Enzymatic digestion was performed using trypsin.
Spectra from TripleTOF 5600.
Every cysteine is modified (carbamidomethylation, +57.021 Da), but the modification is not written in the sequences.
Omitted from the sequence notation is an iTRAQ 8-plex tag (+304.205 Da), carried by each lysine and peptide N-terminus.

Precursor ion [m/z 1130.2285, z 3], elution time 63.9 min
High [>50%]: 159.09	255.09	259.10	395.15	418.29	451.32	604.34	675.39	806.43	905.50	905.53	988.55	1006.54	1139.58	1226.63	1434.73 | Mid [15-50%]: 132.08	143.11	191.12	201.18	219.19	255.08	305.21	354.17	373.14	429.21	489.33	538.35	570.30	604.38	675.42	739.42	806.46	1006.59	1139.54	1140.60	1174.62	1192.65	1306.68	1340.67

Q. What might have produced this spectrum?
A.
* LADAMVTWIEAWDELNSPSDTNSSK (almost certain)

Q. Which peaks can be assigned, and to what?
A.
451.32: y1
538.35: y2
739.42: y4
1139.58: y8
570.30: y8++
1226.63: y9
1340.67: y10
418.29: b1
489.33: b2
604.34: b3
675.39: b4
806.43: b5
905.50: b6
1006.54: b7
1192.65: b8
1434.73: b10
988.55: b7-H2O
1174.62: b8-H2O
373.14: AWD internal
429.21: WIE internal
159.09: imm W
305.21: intact tag
1140.60: y8 iso1